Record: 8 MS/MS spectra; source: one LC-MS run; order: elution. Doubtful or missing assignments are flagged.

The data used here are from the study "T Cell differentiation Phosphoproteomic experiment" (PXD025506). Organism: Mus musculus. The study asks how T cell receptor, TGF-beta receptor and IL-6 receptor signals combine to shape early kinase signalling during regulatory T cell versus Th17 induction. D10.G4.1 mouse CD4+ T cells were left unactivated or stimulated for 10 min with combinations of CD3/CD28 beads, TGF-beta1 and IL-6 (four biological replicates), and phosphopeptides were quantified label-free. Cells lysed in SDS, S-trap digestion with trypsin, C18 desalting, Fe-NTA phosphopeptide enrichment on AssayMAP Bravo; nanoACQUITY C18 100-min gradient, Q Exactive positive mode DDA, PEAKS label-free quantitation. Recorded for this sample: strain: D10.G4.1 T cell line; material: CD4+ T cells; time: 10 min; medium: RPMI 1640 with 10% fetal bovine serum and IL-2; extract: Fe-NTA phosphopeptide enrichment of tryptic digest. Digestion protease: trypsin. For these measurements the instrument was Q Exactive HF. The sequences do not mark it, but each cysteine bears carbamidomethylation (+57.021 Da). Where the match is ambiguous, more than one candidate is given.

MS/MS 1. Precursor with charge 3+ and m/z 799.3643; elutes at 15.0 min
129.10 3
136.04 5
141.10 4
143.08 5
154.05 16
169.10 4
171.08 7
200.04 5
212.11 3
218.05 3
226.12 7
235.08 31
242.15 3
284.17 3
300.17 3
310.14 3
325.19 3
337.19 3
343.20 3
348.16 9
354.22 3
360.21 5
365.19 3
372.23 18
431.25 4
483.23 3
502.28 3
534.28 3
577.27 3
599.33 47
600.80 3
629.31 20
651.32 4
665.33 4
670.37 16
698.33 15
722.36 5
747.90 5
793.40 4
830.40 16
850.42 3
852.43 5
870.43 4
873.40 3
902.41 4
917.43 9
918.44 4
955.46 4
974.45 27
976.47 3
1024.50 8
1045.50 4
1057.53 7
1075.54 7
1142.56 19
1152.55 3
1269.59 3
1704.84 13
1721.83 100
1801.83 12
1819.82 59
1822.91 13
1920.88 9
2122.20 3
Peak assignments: 372.23 [y_3 +PQK], 629.31 [y_5 +PC], 1819.82 [y_16], 1920.88 [y_17 +T], 235.08 [b_2 +SM(+15.99)], 348.16 [b_3 +L], 577.27 [b_5 +QT], 129.10 [y_1-H2O], 354.22 [y_3-H2O], 698.33 [y_6-H3PO4], 1057.53 [y_10-H3PO4], 1721.83 [y_16-H3PO4], 171.08 [b_2-CH4SO], 226.12 [PQ internal], 242.15 [LQ internal], 310.14 [PPD internal], 665.33 [PPDQNL internal]
First choice: SM(+15.99)LQTPPDQNLSGSKS(+79.97)PCPQK
Match confidence: probable, 85%
Other candidates: none found
Chemical formula: C95H159N28O38PS2
Matched intensity: 48%
Protein: Serine/arginine repetitive matrix protein 2 (Srrm2, Q8BTI8)
Taxon: Mus musculus
Stretches of unproven order: S1-M2, P6-S16, P17-C18, P19-K21

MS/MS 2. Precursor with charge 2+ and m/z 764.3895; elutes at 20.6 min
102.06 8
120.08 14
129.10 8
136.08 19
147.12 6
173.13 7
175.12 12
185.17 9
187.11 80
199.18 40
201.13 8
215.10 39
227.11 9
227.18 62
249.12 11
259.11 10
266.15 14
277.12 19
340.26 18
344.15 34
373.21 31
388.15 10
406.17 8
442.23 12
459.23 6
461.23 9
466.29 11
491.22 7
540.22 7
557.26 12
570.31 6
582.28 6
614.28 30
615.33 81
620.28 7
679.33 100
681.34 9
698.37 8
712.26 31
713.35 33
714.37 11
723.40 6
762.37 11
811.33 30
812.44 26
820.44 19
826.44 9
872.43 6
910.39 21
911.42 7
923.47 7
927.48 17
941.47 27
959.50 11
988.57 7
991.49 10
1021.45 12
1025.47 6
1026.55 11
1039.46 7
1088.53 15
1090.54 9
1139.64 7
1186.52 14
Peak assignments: 175.12 [y_1 +R], 582.28 [y_4 +PYM(+15.99)], 679.33 [y_5 +P], 227.18 [b_2 +IL], 340.26 [b_3 +I], 615.33 [y_5-CH4SO], 762.37 [y_6-H3PO4], 991.49 [y_8-H3PO4], 1090.54 [y_9-H3PO4], 199.18 [a_2], 136.08 [imm(Y)]
First choice: ILIVTQT(+79.97)PPYM(+15.99)R
Match confidence: favoured, 75%
Other candidates: ILIVT(+79.97)QTPPYM(+15.99)R (outside chance, 25%)
Protein: La-related protein 1 (Larp1, Q6ZQ58)
Taxon: Mus musculus

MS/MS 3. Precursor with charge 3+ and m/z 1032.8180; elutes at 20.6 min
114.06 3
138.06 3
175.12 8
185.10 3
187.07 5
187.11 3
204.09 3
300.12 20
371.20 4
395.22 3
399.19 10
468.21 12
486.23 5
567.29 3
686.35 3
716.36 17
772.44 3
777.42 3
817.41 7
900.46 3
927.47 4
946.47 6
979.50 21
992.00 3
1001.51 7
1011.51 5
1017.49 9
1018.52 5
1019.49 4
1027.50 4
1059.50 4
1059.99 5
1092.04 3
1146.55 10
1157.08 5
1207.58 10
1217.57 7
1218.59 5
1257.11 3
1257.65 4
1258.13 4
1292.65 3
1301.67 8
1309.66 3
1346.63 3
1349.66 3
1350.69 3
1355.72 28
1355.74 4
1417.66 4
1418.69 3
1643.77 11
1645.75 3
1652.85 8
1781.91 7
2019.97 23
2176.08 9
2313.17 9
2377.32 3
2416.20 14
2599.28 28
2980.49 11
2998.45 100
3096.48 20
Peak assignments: 175.12 [y_1 +R], 716.36 [y_6], 817.41 [y_7 +T], 946.47 [y_8 +E], 1017.49 [y_9 +A], 1146.55 [y_10 +E], 1217.57 [y_11 +A], 1346.63 [y_12 +E], 1417.66 [y_13 +A], 1643.77 [y_15 +PE], 1349.66 [y_24++], 114.06 [b_1 +(+42.01)-A], 185.10 [b_2 +A], 300.12 [b_3 +D], 399.19 [b_4 +V], 486.23 [b_5 +S], 686.35 [b_7 +VT], 979.50 [b_9 +HR], 371.20 [y_3-H2O], 2019.97 [y_19-H3PO4], 2176.08 [y_20-H3PO4], 2313.17 [y_21-H3PO4], 1157.08 [y_21-H3PO4++], 1207.58 [y_22-H3PO4++], 1257.11 [y_23-H3PO4++], 468.21 [b_5-H2O], 567.29 [b_6-H2O], 1355.72 [b_13-H3PO4], 1652.85 [b_16-H3PO4], 1781.91 [b_17-H3PO4], 187.07 [AD internal], 187.11 [VS internal], 395.22 [THR internal]
First choice: (+42.01)-AADVSVTHRPPLS(+79.97)PEAEAEAETPETVDR
Match confidence: secure, 99%
Other candidates: none found
Chemical formula: C127H203N36O52P
Matched intensity: 51%
Protein: Ribonucleoprotein PTB-binding 1 (Raver1, Q9CW46)
Taxon: Mus musculus
Stretches of unproven order: V6-T7, H8-R9, P10-S13, P14-E15, P23-D27

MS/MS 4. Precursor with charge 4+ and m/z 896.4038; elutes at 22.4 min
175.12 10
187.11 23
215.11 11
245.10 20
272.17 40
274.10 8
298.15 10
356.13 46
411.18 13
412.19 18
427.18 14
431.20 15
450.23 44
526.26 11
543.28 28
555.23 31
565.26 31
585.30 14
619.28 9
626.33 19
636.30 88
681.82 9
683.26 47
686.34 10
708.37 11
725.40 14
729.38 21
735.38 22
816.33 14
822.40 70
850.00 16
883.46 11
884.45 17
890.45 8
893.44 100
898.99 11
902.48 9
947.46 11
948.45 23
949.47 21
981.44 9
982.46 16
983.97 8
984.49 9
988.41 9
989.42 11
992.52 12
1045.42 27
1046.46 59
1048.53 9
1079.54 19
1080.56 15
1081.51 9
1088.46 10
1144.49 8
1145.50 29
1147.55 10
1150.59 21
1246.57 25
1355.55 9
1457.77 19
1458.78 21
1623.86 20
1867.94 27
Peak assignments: 175.12 [y_1 +R], 450.23 [y_4 +SST], 565.26 [y_5 +D], 636.30 [y_6 +A], 735.38 [y_7 +V], 822.40 [y_8 +S], 893.44 [y_9 +A], 992.52 [y_10 +V], 1079.54 [y_11 +S], 1150.59 [y_12 +A], 1457.77 [y_15 +PPL], 729.38 [y_15++], 816.33 [b_7], 1088.46 [b_10 +SGQ], 619.28 [y_6-NH3], 1623.86 [y_17-H3PO4], 1867.94 [y_19-H3PO4], 356.13 [b_3-H2O], 555.23 [b_5-H2O], 187.11 [SV internal], 245.10 [PM(+15.99) internal], 1458.78 [y_15 isotope]
First choice: EPM(+15.99)AQQDSGQNTSVQPM(+15.99)PS(+79.97)PPLASVASVADSSTR
Match confidence: favoured, 70%
Other candidates: EPM(+15.99)AQQDSGQNTS(+79.97)VQPM(+15.99)PSPPLASVASVADSSTR (outside chance, 10%); EPM(+15.99)AQQDS(+79.97)GQNTSVQPM(+15.99)PSPPLASVASVADSSTR (outside chance, 5%)
Protein: Death domain-associated protein 6 (Daxx, O35613)
Taxon: Mus musculus

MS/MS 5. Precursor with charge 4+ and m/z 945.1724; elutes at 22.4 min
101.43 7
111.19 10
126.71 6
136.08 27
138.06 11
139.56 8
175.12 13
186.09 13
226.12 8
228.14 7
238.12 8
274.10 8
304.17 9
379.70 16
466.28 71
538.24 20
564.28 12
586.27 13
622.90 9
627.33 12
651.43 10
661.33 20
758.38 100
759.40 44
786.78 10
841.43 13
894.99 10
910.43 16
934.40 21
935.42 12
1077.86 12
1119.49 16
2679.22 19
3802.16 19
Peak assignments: 175.12 [y_1 +R], 304.17 [y_2 +E], 564.28 [y_4 +PY], 661.33 [y_5 +P], 758.38 [y_6 +P], 379.70 [y_6++], 186.09 [b_2 +GQ], 934.40 [b_10], 1119.49 [b_12 +GQ], 841.43 [y_7-H3PO4], 136.08 [imm(Y)]
First choice: GQPGSAYDGTGQPSAAYLSMSQGAVANANST(+79.97)PPPYER
Match confidence: uncertain, 55%
Other candidates: none found

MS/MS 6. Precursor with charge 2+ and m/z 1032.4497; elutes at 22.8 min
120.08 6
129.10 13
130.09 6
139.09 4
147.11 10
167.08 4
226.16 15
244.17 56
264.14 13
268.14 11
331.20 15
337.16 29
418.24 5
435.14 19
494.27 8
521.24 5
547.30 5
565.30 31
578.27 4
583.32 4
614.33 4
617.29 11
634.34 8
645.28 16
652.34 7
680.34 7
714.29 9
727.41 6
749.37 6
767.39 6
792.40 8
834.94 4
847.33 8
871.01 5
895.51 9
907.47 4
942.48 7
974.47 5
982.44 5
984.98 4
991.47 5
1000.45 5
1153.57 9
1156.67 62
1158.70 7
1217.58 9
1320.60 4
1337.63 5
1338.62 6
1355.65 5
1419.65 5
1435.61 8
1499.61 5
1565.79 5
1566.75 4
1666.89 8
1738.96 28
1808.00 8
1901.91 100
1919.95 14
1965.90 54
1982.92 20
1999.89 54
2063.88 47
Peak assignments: 147.11 [y_1 +K], 244.17 [y_2 +P], 331.20 [y_3 +S], 418.24 [y_4 +S], 565.30 [y_5 +F], 268.14 [b_2 +(-17.03)-QR], 435.14 [b_3 +S(+79.97)], 645.28 [b_5 +PL], 1499.61 [b_12], 129.10 [y_1-H2O], 130.09 [y_1-NH3], 226.16 [y_2-H2O], 1153.57 [y_10-CH4SO], 337.16 [b_3-H3PO4], 547.30 [b_5-H3PO4], 634.34 [b_6-H3PO4], 617.29 [a_5], 1000.45 [p-CH4SO++], 120.08 [imm(F)]
First choice: (-17.03)-QRS(+79.97)PLSDYM(+15.99)NLDFSSPK
Match confidence: secure, 99%
Other candidates: none found
Chemical formula: C86H131N22O33PS
Matched intensity: 31%
Protein: Insulin receptor substrate 2 (Irs2, P81122)
Taxon: Mus musculus
Stretches of unproven order: Q1-R2, P4-L5, S6-D12

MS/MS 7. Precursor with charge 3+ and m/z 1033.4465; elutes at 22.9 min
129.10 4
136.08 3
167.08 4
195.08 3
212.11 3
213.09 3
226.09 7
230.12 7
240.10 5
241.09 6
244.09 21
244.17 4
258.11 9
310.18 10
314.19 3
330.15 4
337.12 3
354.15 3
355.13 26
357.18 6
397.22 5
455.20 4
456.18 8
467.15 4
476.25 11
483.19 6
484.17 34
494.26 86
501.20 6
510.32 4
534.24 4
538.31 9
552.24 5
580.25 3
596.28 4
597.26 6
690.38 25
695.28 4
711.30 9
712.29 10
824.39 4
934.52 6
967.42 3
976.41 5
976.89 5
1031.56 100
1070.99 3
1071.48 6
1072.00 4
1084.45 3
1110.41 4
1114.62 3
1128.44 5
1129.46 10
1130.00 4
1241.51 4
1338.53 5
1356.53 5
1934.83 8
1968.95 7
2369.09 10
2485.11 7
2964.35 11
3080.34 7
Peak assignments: 310.18 [y_2 +YK], 494.26 [y_4 +PS], 690.38 [y_6 +PV], 1031.56 [y_9 +PPF], 258.11 [b_2 +QE], 501.20 [b_4 +NE], 129.10 [y_1-H2O], 476.25 [y_4-H2O], 240.10 [b_2-H2O], 355.13 [b_3-NH3], 483.19 [b_4-H2O], 484.17 [b_4-NH3], 597.26 [b_5-NH3], 711.30 [b_6-H2O], 712.29 [b_6-NH3], 1084.45 [b_10-NH3], 230.12 [a_2], 244.09 [EN internal], 357.18 [NEL internal], 538.31 [PPFPV internal], 136.08 [imm(Y)]
First choice: QENELDLGSDTADHGGCST(+79.97)PPFPVPSYK
Match confidence: uncertain, 40%
Other candidates: QENELDLGSDTADHGGCS(+79.97)TPPFPVPSYK (outside chance, 15%)

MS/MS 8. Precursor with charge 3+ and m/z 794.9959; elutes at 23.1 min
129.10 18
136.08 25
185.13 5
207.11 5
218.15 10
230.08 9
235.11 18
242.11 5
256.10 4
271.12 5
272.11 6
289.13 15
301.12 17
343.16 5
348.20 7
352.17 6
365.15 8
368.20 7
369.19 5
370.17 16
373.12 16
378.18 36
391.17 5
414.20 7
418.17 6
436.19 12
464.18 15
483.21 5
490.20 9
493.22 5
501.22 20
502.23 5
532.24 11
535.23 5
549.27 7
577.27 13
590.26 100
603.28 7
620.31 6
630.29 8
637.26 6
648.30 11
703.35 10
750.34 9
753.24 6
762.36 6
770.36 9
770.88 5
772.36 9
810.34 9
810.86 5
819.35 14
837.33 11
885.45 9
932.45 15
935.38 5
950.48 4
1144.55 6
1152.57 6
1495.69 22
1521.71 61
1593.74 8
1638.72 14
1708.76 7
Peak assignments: 218.15 [y_2 +KA], 378.18 [y_3 +C], 590.26 [y_5 +PD], 703.35 [y_6 +L], 230.08 [b_3 +GGD], 464.18 [b_5 +YA], 577.27 [b_6 +L], 648.30 [b_7 +A], 772.36 [y_7-H3PO4], 885.45 [y_8-H3PO4], 819.35 [y_15-H3PO4++], 630.29 [b_7-H2O], 436.19 [a_5], 549.27 [a_6], 242.11 [PGS internal], 348.20 [YAL internal], 370.17 [PGSQ internal], 373.12 [PDC internal], 501.22 [PDCK internal], 136.08 [imm(Y)]
First choice: GGDYALAPGSQTS(+79.97)DLS(+79.97)LPDCKA
Match confidence: outside chance, 35%
Other candidates: GGDYALAPGSQT(+79.97)SDLS(+79.97)LPDCKA (outside chance, 25%); GGDYALAPGS(+79.97)QTSDLS(+79.97)LPDCKA (outside chance, 20%)
Protein: MHC H-2K antigen (H2-K1, Q31141)
Taxon: Mus musculus